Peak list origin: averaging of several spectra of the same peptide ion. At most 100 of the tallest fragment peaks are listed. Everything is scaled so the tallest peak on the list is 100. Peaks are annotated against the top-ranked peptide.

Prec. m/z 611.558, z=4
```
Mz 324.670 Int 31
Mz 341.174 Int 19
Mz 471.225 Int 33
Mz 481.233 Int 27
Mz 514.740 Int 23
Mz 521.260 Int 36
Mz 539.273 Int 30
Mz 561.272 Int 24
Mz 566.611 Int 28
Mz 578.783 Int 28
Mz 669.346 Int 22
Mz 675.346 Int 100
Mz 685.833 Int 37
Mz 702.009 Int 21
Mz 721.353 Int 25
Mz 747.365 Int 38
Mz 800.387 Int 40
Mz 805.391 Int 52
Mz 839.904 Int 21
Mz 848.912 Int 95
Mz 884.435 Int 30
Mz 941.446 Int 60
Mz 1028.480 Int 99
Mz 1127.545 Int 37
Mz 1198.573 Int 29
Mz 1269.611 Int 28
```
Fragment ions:
675.35,y6
941.45,y8 +HE
471.23,y8++
1028.48,y9 +S
514.74,y9++
1127.55,y10 +V
1198.57,y11 +A
1269.61,y12 +A
685.83,y13++ +T
721.35,y14++ +A
481.23,y14+++
800.39,y16++ +GT
848.91,y17++ +P
884.44,y18++ +A
341.17,b4
539.27,b6 +PT
747.37,b8 +HA
839.90,y17-H2O++
521.26,b6-H2O
578.78,b13-H2O++
561.27,internal-PTHAPG
Likeliest peptide: PATAPTHAPGTATAAVSHEGGWLSR, 0.99
Modified residues: none; Monoisotopic mass: 2442.2040 Da; Cleavages seen: 13 of 24

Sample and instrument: Species sampled: Zea mays. These are CID spectra.